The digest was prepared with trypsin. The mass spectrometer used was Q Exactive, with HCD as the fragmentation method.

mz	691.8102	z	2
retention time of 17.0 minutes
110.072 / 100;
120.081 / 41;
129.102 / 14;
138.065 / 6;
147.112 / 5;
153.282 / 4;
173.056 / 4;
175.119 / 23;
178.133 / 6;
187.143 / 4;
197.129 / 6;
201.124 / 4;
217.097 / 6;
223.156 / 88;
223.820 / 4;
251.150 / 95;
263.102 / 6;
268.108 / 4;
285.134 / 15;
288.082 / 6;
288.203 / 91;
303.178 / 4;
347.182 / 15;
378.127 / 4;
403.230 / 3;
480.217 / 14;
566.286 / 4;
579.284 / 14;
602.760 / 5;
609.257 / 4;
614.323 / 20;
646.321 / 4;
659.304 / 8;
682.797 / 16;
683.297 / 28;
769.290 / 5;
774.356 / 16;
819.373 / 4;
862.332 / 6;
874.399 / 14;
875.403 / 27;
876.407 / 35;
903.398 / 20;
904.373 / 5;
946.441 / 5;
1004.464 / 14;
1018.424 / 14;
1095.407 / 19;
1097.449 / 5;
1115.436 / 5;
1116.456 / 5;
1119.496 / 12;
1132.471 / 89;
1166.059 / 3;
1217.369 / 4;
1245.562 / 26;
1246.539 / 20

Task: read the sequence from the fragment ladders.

The precursor sits at m/z 691.8102 with charge 2+, so the neutral mass is 1381.606 Da.

The y ions, taken from the C-terminus, build up from water plus a proton (19.018):
y1 175.119: +156.101 = R
y2 288.203: +113.084 = L/I
y3 403.230: +115.027 = D
y5 614.323: +211.093 = a gap, perhaps N + P
y6 774.356: +160.033 = C(+57.02)
y7 903.398: +129.042 = E
y8 1018.424: +115.026 = D
y9 1132.471: +114.047 = N
y10 1245.562: +113.091 = L/I
Mass difference, last y ion to MH+: 137.05 = H

In the b series, reading runs from the N-terminus and begins at a proton (1.007):
b2 251.150: +250.143 = a gap, perhaps H + L/I
b4 480.217: +229.067 = a gap, perhaps D + N
b5 609.257: +129.040 = E
b6 769.290: +160.033 = C(+57.02)
b? 1095.407: +326.117 = tentatively Y + Y
Gap from the last b ion to MH+ - H2O: 269.20 = a gap, perhaps L/I + R

These singly charged ions give only part of the sequence: HLNDEC[+57.0215]{211.093}DLR. Leu and Ile weigh the same, so both are written L.

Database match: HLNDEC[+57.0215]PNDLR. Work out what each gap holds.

211.093 = PN (calculated 211.096)
Peptide mass: 1381.604 Da (calculated).

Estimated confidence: 0.99
Explained peaks:
m/z 110.07: H immonium
m/z 175.12: y1
m/z 223.16: a2
m/z 251.15: b2
m/z 288.20: y2
m/z 347.18: b3-H2O
m/z 403.23: y3
m/z 480.22: b4
m/z 609.26: b5
m/z 614.32: y5
m/z 682.80: parent-H2O++
m/z 683.30: parent-NH3++
m/z 769.29: b6
m/z 774.36: y6
m/z 903.40: y7
m/z 1018.42: y8
m/z 1095.41: b9
m/z 1115.44: y9-NH3
m/z 1132.47: y9
m/z 1245.56: y10